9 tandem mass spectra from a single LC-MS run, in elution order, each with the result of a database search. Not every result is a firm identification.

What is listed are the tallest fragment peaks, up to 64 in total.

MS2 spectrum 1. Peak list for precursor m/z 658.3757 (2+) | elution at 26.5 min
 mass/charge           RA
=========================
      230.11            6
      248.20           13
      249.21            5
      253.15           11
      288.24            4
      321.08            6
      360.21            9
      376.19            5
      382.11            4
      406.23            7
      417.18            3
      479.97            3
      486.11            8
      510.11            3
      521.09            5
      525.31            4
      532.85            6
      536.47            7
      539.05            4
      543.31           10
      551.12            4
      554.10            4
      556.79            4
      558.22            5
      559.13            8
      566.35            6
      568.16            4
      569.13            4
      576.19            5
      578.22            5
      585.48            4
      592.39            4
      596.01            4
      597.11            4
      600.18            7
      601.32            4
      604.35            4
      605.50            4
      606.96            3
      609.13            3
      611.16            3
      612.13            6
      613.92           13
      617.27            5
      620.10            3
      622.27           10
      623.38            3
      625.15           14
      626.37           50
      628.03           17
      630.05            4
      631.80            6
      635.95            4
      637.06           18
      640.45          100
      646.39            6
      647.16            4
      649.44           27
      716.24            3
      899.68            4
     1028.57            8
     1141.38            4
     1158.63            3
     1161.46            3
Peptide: [TMT6plex]-LQEK[Acetyl]EELR
Confidence: 90%
Modified residues: a TMT 6/10/11-plex tag on the N-terminus and acetylation on K4
Fragment assignments:
- y2, 288.24
- y3, 417.18
- b5, 899.68
- b6, 1028.57
- prec-18^2, 649.44

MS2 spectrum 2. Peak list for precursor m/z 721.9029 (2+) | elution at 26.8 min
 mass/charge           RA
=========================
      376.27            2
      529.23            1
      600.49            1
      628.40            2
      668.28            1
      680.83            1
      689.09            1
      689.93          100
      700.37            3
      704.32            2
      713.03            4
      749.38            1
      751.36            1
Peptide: [TMT6plex]-EK[Acetyl]VM[Oxidation]YEK[TMT6plex]
Confidence: 90%
Modified residues: a TMT 6/10/11-plex tag on the N-terminus, acetylation on K2, oxidation on M4 and a TMT 6/10/11-plex tag on K7
Fragment assignments:
- prec-18^2, 713.03

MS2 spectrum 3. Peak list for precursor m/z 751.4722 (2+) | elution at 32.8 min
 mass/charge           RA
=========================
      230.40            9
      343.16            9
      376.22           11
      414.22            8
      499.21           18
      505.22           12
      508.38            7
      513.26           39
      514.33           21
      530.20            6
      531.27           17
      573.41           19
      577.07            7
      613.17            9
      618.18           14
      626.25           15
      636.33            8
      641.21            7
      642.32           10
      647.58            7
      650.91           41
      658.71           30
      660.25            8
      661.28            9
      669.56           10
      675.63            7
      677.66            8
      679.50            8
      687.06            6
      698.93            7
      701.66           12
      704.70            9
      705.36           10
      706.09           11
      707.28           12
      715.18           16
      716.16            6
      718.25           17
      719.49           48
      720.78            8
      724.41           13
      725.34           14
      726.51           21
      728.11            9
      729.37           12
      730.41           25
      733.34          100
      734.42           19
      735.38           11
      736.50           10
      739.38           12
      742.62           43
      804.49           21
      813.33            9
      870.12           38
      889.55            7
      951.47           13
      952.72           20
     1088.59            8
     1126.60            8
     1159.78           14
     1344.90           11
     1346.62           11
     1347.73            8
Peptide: [TMT6plex]-IAAQK[Acetyl]TIEK[TMT6plex]
Confidence: 99%
Modified residues: a TMT 6/10/11-plex tag on the N-terminus, acetylation on K5 and a TMT 6/10/11-plex tag on K9
Fragment assignments:
- y1, 376.22
- y2, 505.22
- y4, 719.49
- y5, 889.55
- y7, 1088.59
- y8, 1159.78
- b1, 343.16
- b2, 414.22
- b8, 1126.60
- prec-18^2, 742.62

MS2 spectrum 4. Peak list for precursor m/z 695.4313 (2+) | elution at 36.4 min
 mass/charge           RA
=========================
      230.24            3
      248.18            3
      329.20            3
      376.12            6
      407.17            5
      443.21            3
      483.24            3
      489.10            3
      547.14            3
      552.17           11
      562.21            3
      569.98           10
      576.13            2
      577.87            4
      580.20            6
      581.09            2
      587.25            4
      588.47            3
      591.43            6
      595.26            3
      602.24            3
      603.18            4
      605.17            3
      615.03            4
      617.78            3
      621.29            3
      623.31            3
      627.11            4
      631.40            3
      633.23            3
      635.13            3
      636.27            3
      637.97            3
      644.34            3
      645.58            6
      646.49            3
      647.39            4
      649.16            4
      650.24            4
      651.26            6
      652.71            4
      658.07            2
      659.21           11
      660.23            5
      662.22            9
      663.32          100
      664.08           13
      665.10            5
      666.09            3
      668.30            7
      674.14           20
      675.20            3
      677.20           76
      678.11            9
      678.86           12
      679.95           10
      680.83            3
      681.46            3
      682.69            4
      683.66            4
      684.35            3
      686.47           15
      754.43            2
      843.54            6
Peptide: [TMT6plex]-VM[Oxidation]APSK[Acetyl]IK[TMT6plex]
Confidence: 90%
Modified residues: a TMT 6/10/11-plex tag on the N-terminus, oxidation on M2, acetylation on K6 and a TMT 6/10/11-plex tag on K8
Fragment assignments:
- y1, 376.12
- y2, 489.10
- y3, 659.21
- y5, 843.54
- b1, 329.20
- b3, 547.14
- b4, 644.34
- prec-18^2, 686.47
- y3 13C, 660.23

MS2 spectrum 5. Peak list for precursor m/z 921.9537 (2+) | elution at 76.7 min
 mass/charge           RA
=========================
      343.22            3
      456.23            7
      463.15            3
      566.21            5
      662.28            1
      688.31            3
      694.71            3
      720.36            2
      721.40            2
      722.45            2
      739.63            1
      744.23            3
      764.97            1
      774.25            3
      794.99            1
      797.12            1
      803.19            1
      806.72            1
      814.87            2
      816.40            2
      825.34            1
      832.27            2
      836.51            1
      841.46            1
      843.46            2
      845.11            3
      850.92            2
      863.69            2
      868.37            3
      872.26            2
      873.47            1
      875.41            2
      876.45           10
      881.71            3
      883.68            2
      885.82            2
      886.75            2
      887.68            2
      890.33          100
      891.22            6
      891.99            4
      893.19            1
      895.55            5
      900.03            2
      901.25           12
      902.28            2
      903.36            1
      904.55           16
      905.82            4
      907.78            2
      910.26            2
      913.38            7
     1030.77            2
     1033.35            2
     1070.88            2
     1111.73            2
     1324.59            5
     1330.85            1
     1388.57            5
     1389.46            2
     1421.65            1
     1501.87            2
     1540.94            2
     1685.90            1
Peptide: [TMT6plex]-HFFLYGEFPGDER
Confidence: 60%
Other possibilities: anything else (confidence 40%)
Fragment assignments:
- y6, 720.36
- y7-17, 832.27

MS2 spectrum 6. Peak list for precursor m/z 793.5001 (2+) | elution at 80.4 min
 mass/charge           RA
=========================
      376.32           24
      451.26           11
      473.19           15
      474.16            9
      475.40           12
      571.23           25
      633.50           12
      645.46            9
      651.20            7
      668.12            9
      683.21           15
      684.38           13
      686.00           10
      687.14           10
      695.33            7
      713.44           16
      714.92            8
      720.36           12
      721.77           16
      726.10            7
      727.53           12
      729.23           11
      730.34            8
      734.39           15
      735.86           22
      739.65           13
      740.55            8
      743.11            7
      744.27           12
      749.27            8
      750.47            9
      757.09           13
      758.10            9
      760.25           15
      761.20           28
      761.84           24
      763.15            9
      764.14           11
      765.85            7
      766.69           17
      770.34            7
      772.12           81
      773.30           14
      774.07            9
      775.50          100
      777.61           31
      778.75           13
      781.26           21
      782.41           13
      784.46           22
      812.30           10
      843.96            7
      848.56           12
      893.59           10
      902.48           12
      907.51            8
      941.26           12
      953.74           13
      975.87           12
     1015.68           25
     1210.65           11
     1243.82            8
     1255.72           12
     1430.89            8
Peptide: [TMT6plex]-IIDIQEK[Acetyl]VK[TMT6plex]
Confidence: 99%
Modified residues: a TMT 6/10/11-plex tag on the N-terminus, acetylation on K7 and a TMT 6/10/11-plex tag on K9
Fragment assignments:
- y1, 376.32
- y2, 475.40
- y3, 645.46
- y5, 902.48
- y6, 1015.68
- y8, 1243.82
- b3, 571.23
- b5, 812.30
- b8, 1210.65
- prec-18^2, 784.46

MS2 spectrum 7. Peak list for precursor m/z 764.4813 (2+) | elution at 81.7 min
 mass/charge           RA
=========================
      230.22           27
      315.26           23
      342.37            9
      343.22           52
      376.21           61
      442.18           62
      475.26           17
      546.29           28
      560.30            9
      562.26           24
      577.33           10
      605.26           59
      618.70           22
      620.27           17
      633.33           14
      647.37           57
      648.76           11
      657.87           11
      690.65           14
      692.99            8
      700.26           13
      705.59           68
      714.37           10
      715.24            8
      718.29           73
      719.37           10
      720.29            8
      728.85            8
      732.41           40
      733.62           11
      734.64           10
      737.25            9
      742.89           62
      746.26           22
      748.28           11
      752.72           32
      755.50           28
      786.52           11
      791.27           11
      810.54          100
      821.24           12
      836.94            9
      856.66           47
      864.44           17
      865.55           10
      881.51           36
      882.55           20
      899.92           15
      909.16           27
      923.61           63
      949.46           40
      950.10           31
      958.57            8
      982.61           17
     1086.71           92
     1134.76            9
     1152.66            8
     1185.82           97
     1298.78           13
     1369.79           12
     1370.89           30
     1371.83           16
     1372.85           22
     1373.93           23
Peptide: [TMT6plex]-IVYLYTK[Acetyl]K[TMT6plex]
Confidence: 99%
Modified residues: a TMT 6/10/11-plex tag on the N-terminus, acetylation on K7 and a TMT 6/10/11-plex tag on K8
Fragment assignments:
- y1, 376.21
- y2, 546.29
- y3, 647.37
- y4, 810.54
- y5, 923.61
- y6, 1086.71
- y7, 1185.82
- b1, 343.22
- b2, 442.18
- b3, 605.26
- b4, 718.29
- b5, 881.51
- b6, 982.61
- b7, 1152.66
- b7-18, 1134.76
- a1, 315.26
- a3, 577.33
- prec-18^2, 755.50
- b4 13C, 719.37
- b5 13C, 882.55

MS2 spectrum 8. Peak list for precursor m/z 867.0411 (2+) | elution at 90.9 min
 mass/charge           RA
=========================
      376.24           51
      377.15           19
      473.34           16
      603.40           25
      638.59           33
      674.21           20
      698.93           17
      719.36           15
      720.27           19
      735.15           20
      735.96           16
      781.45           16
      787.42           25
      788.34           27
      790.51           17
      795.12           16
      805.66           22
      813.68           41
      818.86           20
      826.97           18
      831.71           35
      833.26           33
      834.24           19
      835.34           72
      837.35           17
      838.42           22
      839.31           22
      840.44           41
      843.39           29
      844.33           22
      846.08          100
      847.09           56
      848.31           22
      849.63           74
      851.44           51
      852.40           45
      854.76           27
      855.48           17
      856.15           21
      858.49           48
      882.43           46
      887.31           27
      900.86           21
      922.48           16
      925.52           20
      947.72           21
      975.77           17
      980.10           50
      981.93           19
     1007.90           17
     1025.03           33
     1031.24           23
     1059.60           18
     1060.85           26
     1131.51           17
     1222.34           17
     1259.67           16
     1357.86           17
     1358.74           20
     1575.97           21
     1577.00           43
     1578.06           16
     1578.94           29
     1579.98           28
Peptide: [TMT6plex]-FSQAK[Acetyl]LLAGAVK[TMT6plex]
Confidence: 90%
Modified residues: a TMT 6/10/11-plex tag on the N-terminus, acetylation on K5 and a TMT 6/10/11-plex tag on K12
Fragment assignments:
- y1, 376.24
- y4, 603.40
- y5, 674.21
- y6, 787.42
- b5, 833.26
- b7, 1059.60
- b11, 1357.86
- prec-18^2, 858.49
- b5 13C, 834.24

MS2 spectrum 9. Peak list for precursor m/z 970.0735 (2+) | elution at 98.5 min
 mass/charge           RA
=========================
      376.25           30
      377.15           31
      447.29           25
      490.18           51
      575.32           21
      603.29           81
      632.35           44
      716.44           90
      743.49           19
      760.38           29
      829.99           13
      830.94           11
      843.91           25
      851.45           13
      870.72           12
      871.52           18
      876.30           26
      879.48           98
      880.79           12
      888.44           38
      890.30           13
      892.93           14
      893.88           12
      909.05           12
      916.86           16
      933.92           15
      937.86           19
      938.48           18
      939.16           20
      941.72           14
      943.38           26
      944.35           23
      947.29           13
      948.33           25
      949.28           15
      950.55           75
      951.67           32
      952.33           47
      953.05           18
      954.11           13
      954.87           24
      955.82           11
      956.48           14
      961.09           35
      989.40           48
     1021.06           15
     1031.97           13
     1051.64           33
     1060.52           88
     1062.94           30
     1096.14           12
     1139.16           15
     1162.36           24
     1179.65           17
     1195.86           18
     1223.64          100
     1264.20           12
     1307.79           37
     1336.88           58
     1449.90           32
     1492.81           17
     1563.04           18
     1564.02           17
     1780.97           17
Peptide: [TMT6plex]-FLLLYATQQGQAK[TMT6plex]
Confidence: 99%
Modified residues: a TMT 6/10/11-plex tag on the N-terminus and a TMT 6/10/11-plex tag on K13
Fragment assignments:
- y1, 376.25
- y2, 447.29
- y3, 575.32
- y4, 632.35
- y5, 760.38
- y6, 888.44
- y7, 989.40
- y8, 1060.52
- y9, 1223.64
- y10, 1336.88
- y11, 1449.90
- b1, 377.15
- b2, 490.18
- b3, 603.29
- b4, 716.44
- b5, 879.48
- b6, 950.55
- b7, 1051.64
- b8, 1179.65
- b9, 1307.79
- b11, 1492.81
- y6-17, 871.52
- a5, 851.45
- prec-18^2, 961.09
- b6 13C, 951.67

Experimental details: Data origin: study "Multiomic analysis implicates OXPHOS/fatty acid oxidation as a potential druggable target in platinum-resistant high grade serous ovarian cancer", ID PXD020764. Species sampled: Homo sapiens. Cell lysates digested, acetyl-lysine peptides enriched with an antibody, TMT-10plex labelled with a pooled bridge channel, analysed by LC-MS/MS on an Orbitrap Fusion. Enzyme: trypsin. For these measurements the instrument was Orbitrap Fusion and fragmentation was done by CID. Fragment m/z values are accurate only to about 0.5.